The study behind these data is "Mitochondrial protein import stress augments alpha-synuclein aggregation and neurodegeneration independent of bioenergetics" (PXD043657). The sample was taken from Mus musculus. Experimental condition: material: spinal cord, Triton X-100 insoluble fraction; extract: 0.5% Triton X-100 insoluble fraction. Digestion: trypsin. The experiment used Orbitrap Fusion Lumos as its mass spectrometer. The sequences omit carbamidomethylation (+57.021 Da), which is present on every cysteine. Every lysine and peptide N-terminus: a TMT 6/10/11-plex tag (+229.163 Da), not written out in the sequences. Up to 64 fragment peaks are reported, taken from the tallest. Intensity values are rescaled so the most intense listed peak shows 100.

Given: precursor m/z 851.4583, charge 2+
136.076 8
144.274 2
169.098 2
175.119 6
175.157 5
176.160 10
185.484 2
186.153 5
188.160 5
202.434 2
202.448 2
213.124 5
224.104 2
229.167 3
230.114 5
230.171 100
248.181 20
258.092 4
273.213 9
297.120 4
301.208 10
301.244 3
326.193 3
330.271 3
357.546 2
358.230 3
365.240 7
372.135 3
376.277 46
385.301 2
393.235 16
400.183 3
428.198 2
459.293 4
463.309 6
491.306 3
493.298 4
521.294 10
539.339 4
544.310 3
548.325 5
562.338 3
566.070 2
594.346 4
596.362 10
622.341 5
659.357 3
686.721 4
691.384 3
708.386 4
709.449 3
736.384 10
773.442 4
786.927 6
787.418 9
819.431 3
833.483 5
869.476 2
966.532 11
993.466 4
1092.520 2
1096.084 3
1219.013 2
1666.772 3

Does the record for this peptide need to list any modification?
No, there is none to report.

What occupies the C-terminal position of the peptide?
K = lysine.

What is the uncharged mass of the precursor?
1700.902 Da, calculated as (m/z − 1.00728) × 2.

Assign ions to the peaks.
376.277 is y1; 539.339 is y2; 596.362 is y3; 709.449 is y4; 869.476 is y5; 966.532 is y6; 393.235 is b1; 521.294 is b2; 622.341 is b3; 736.384 is b4; 993.466 is b6; 365.240 is a1; 493.298 is a2; 594.346 is a3; 708.386 is a4; 372.135 is internal NPC; 428.198 is internal PCIG; 136.076 is imm Y; 230.171 is intact tag

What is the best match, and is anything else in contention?
YQTNPCIGYK
Confidence: high

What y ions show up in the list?
y1, y2, y3, y4, y5 and y6.

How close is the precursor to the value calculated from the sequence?
The theoretical value, m/z 851.4554, yields a relative error of +3.4 ppm.

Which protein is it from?
Integrin beta-5 (Itgb5, O70309), residues 197 to 206.

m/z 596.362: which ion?
m/z 596.362, ion y3, the last 3 residues (GYK), charge 1+.